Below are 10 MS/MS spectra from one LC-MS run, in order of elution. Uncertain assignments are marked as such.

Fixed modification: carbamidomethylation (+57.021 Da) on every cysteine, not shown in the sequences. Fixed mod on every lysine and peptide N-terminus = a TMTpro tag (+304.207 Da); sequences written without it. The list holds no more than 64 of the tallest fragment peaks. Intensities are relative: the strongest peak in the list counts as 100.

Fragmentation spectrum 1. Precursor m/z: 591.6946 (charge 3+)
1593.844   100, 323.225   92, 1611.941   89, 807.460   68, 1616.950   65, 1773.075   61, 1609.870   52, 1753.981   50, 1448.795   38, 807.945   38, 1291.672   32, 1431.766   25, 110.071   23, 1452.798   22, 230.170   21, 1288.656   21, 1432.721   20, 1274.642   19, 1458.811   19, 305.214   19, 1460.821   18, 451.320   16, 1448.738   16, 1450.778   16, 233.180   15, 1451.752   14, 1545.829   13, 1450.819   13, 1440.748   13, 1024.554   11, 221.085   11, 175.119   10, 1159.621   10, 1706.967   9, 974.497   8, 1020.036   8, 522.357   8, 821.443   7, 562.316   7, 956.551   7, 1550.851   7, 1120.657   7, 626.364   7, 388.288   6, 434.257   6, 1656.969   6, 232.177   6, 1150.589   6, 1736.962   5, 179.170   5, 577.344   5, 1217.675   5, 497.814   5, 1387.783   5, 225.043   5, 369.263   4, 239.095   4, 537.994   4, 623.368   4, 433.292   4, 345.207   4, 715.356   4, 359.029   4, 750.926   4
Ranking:
1) KQEEQAK (0.90)
Modified residues: only the fixed ones | Calculated mass: 1772.0614 Da | Explained intensity: 10% | Species: Rattus norvegicus | Measured neutral mass: 1772.062 Da
Peak annotations:
- y1, 451.320
- y2, 522.357
- b1^2+, 369.263
- b2^2+, 433.292
- b3^2+, 497.814
- b5^2+, 626.364
- precursor, 1773.075
- cleaved tag, 305.214

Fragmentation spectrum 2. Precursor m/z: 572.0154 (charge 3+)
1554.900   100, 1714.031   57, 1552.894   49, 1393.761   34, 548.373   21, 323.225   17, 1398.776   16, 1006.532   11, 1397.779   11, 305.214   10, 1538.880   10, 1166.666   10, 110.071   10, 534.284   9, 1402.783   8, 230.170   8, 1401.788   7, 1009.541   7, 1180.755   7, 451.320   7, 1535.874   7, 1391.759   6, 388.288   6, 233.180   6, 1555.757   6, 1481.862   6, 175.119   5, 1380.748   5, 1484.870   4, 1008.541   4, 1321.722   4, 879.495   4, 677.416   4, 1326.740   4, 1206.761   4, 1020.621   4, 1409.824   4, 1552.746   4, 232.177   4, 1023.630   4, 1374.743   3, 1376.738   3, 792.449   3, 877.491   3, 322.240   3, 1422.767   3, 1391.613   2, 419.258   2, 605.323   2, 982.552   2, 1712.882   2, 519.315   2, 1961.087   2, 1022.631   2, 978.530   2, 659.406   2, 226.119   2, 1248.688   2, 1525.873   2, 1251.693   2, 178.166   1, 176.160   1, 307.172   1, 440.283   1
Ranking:
1) NDAKEPK (0.90)
Modified residues: only the fixed ones | Calculated mass: 1713.0243 Da | Explained intensity: 24% | Measured neutral mass: 1713.024 Da
Peak annotations:
- y1, 451.320
- y2, 548.373
- y3, 677.416
- y5, 1180.755
- b1, 419.258
- b2, 534.284
- b3, 605.323
- b4^2+, 519.315
- b5, 1166.666
- y3-H2O, 659.406
- precursor, 1714.031
- cleaved tag, 305.214

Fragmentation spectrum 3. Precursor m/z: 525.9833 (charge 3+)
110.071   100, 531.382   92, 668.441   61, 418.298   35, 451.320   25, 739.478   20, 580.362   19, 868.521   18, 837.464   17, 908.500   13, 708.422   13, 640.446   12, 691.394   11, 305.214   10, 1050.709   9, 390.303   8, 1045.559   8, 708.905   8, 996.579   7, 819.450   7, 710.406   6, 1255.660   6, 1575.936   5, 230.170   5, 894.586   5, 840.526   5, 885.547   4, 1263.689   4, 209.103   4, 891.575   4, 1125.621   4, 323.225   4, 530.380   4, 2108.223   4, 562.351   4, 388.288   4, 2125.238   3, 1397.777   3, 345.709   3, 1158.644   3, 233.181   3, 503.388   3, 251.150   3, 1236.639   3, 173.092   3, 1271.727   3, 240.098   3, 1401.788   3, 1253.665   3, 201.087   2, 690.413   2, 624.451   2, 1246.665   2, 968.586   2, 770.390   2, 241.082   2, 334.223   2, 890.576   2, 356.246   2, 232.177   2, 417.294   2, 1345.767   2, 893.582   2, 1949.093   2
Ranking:
1) ILHAEQEK (0.99)
Modified residues: only the fixed ones | Calculated mass: 1574.9277 Da | Explained intensity: 82% | Species: Rattus norvegicus | Measured neutral mass: 1574.928 Da
Peak annotations:
- y1, 451.320
- y2, 580.362
- y3, 708.422
- y4, 837.464
- y5, 908.500
- y6, 1045.559
- y7, 1158.644
- b1, 418.298
- b2, 531.382
- b3, 668.441
- b4, 739.478
- b5, 868.521
- b6, 996.579
- b7, 1125.621
- y2-H2O, 562.351
- y3-H2O, 690.413
- y3-NH3, 691.394
- y3-H2O^2+, 345.709
- y4-H2O, 819.450
- a1, 390.303
- a2, 503.388
- a3, 640.446
- a5, 840.526
- a6, 968.586
- precursor, 1575.936
- int. AE-CO, 173.092
- int. AE, 201.087
- int. HA, 209.103
- int. LH, 251.150
- Imm-H, 110.071
- cleaved tag, 305.214

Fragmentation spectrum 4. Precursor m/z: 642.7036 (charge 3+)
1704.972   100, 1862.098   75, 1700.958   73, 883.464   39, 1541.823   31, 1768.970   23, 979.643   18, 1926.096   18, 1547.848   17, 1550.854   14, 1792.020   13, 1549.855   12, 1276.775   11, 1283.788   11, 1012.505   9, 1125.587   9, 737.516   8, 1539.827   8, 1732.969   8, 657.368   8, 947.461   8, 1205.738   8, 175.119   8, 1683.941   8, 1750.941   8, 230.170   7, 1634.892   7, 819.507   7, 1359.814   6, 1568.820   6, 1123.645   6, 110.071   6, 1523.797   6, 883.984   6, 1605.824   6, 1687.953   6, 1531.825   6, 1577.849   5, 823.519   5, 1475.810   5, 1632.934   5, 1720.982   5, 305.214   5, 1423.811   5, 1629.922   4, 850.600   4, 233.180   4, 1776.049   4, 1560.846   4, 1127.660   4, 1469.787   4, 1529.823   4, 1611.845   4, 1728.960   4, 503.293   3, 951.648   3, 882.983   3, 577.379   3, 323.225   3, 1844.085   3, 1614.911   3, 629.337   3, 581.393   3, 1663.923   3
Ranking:
1) KIEPEAM(+15.99)LQSR (0.90)
Modified residues: oxidation on M7 | Calculated mass: 1925.0901 Da | Explained intensity: 24% | Species: Rattus norvegicus | Measured neutral mass: 1925.089 Da
Peak annotations:
- y1, 175.119
- y4, 503.293
- y8, 947.461
- b1, 737.516
- b2, 850.600
- b3, 979.643
- b5, 1205.738
- b6, 1276.775
- b7, 1423.811
- y6-CH4SO, 657.368
- y8-CH4SO, 883.464
- y9-CH4SO, 1012.505
- y10-CH4SO, 1125.587
- b7-CH4SO, 1359.814
- a3, 951.648
- precursor, 1926.096
- cleaved tag, 305.214

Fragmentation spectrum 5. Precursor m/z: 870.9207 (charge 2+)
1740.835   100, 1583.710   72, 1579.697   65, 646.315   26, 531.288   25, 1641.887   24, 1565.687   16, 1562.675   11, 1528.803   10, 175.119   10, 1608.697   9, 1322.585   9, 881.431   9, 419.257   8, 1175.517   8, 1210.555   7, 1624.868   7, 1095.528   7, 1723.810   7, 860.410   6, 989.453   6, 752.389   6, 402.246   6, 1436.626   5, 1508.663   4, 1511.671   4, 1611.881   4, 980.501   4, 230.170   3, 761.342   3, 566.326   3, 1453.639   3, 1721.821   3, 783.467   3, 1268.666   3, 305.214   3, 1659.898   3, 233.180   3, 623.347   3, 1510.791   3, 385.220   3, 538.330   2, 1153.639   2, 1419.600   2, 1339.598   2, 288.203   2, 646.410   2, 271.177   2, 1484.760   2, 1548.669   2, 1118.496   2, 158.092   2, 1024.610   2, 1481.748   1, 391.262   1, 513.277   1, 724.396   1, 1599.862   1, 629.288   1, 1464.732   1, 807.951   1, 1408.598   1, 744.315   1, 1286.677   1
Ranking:
1) NFGEEVDDENLR (0.99)
Modified residues: only the fixed ones | Calculated mass: 1739.8287 Da | Explained intensity: 50% | Measured neutral mass: 1739.827 Da
Peak annotations:
- y1, 175.119
- y2, 288.203
- y3, 402.246
- y4, 531.288
- y5, 646.315
- y6, 761.342
- y7, 860.410
- y8, 989.453
- y9, 1118.496
- y10, 1175.517
- y11, 1322.585
- b1, 419.257
- b2, 566.326
- b3, 623.347
- b4, 752.389
- b5, 881.431
- b6, 980.501
- b7, 1095.528
- b8, 1210.555
- b9, 1339.598
- b10, 1453.639
- y1-NH3, 158.092
- y2-NH3, 271.177
- y3-NH3, 385.220
- y4-H2O, 513.277
- y5-NH3, 629.288
- y6-NH3, 744.315
- a1, 391.262
- a2, 538.330
- a4, 724.396
- precursor, 1740.835
- cleaved tag, 305.214

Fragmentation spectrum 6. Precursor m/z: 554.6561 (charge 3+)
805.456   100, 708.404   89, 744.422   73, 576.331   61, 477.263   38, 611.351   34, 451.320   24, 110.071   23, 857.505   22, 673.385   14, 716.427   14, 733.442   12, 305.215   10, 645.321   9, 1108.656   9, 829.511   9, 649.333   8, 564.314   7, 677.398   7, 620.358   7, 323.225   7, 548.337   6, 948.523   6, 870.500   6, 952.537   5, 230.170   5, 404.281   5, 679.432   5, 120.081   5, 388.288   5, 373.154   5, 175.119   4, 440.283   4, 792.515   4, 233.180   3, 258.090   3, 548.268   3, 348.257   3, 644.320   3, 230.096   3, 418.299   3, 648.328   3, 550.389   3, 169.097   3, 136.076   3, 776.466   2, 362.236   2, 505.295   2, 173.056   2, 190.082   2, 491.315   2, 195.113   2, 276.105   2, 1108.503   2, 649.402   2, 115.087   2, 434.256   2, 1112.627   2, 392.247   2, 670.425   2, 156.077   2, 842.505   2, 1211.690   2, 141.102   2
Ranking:
1) GDVPALPPCK (0.99)
Modified residues: only the fixed ones | Calculated mass: 1660.9468 Da | Explained intensity: 72% | Species: Rattus norvegicus | Measured neutral mass: 1660.946 Da
Peak annotations:
- y1, 451.320
- y2, 611.351
- y3, 708.404
- y4, 805.456
- b1, 362.236
- b2, 477.263
- b3, 576.331
- b4, 673.385
- b5, 744.422
- b6, 857.505
- a3, 548.337
- a5, 716.427
- a6, 829.511
- int. PA-CO, 141.102
- int. PA, 169.097
- int. PP, 195.113
- int. PC-CO, 230.096
- int. PC, 258.090
- cleaved tag, 305.215

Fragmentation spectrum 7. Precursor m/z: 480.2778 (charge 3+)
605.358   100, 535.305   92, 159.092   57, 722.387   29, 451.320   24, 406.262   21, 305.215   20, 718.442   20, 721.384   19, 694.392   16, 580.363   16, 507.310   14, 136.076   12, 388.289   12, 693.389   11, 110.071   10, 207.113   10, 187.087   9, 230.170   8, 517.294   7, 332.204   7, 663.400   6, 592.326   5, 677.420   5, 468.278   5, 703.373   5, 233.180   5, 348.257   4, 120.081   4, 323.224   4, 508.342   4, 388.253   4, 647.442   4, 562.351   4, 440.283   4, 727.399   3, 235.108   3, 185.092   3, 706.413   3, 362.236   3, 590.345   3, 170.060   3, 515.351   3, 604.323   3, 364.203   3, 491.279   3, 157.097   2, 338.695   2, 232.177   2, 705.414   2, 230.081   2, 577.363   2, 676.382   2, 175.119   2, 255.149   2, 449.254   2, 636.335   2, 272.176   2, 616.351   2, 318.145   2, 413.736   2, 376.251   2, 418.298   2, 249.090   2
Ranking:
1) TSPWDPK (0.60)
Measured neutral mass: 1437.812 Da
Peak annotations:
- y1, 451.320
- y3, 663.400
- y3^2+, 332.204
- b1, 406.262
- b3, 590.345
- a3, 562.351
- Imm-W, 159.092
- cleaved tag, 305.215

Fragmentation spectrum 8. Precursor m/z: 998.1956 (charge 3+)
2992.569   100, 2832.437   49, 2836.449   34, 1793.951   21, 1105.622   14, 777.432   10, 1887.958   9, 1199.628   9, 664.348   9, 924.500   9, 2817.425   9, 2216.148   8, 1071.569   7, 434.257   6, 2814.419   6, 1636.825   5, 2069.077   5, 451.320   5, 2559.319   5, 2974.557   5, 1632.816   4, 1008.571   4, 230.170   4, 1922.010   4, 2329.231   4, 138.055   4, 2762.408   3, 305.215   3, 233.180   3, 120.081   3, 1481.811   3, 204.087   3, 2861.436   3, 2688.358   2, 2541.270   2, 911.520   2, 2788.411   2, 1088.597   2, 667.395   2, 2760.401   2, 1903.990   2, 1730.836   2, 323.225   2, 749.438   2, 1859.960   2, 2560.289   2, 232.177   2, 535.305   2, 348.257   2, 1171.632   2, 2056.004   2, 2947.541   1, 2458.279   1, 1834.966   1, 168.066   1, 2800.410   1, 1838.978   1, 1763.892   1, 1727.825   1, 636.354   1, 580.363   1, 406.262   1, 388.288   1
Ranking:
1) ETEIFFQPSQGYRPPPFSEK (0.99)
Modified residues: only the fixed ones | Calculated mass: 2991.5628 Da | Explained intensity: 62% | Measured neutral mass: 2991.565 Da
Peak annotations:
- y1, 451.320
- y2, 580.363
- y3, 667.395
- y5, 911.520
- y6, 1008.571
- y7, 1105.622
- y10, 1481.811
- y13, 1793.951
- y14, 1922.010
- y15, 2069.077
- y16, 2216.148
- y17, 2329.231
- y18, 2458.279
- y19, 2559.319
- b1, 434.257
- b2, 535.305
- b3, 664.348
- b4, 777.432
- b5, 924.500
- b6, 1071.569
- b7, 1199.628
- b13, 1887.958
- y7-NH3, 1088.597
- y14-H2O, 1903.990
- a1, 406.262
- a3, 636.354
- a4, 749.438
- a7, 1171.632
- a13, 1859.960
- precursor, 2992.569
- Imm-F, 120.081
- cleaved tag, 305.215

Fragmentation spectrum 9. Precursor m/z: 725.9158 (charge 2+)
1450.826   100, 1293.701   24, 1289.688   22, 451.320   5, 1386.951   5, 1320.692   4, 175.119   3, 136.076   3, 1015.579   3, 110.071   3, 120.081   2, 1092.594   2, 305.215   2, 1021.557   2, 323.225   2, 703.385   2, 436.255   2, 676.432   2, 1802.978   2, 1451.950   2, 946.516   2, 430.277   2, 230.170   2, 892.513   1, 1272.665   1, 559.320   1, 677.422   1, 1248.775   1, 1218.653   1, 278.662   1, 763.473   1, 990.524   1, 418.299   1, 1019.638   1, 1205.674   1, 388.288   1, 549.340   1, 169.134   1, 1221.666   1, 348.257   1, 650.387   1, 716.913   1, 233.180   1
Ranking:
1) MITIEEALAR (0.90)
Modified residues: only the fixed ones | Calculated mass: 1449.8186 Da | Explained intensity: 56% | Species: Rattus norvegicus | Measured neutral mass: 1449.817 Da
Peak annotations:
- y1, 175.119
- y4, 430.277
- y5, 559.320
- y9, 1015.579
- b1, 436.255
- b2, 549.340
- b3, 650.387
- b4, 763.473
- b5, 892.513
- b6, 1021.557
- b7, 1092.594
- b8, 1205.674
- precursor-H2O^2+, 716.913
- precursor, 1450.826
- cleaved tag, 305.215

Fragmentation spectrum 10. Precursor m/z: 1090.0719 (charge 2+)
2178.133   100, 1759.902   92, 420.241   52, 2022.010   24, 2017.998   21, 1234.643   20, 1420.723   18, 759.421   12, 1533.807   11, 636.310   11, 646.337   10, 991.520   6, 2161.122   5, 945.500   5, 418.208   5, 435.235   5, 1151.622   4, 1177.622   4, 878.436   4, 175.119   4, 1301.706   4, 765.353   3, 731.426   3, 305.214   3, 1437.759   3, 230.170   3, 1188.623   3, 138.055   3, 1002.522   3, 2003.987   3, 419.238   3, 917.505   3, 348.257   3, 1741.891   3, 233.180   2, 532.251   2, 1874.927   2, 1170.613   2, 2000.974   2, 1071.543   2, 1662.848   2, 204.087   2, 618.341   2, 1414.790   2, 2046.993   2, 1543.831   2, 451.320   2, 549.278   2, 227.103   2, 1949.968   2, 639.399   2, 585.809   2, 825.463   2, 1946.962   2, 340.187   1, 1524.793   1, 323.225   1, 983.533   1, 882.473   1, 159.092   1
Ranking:
1) DPELWGSVLLESNPYR (0.99)
Modified residues: only the fixed ones | Calculated mass: 2178.1282 Da | Explained intensity: 61% | Species: Rattus norvegicus | Measured neutral mass: 2178.129 Da
Peak annotations:
- y1, 175.119
- y3, 435.235
- y4, 549.278
- y5, 636.310
- y6, 765.353
- y7, 878.436
- y8, 991.520
- y10, 1177.622
- y11, 1234.643
- y12, 1420.723
- y13, 1533.807
- y14, 1662.848
- y15, 1759.902
- b1, 420.241
- b3, 646.337
- b4, 759.421
- b5, 945.500
- b6, 1002.522
- b8, 1188.623
- b9, 1301.706
- b10, 1414.790
- b11, 1543.831
- y3-NH3, 418.208
- y4-NH3, 532.251
- y15-H2O, 1741.891
- b7-H2O, 1071.543
- b8-H2O, 1170.613
- a3, 618.341
- a4, 731.426
- a5, 917.505
- int. PE, 227.103
- int. PEL, 340.187
- Imm-W, 159.092
- cleaved tag, 305.214

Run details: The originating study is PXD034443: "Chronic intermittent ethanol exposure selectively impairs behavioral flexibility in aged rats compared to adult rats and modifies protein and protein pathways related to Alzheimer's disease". The sample was taken from Rattus norvegicus. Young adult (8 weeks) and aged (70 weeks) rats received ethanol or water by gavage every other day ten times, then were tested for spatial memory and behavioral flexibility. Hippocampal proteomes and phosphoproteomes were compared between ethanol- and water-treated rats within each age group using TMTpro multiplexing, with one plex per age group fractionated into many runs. Recorded for this sample: material: hippocampus; time: aged (70 weeks old at start); tmt mix: ethanol gavage and water gavage rats; fraction: 4. The protease used was trypsin. Mass spectrometer: Q Exactive HF.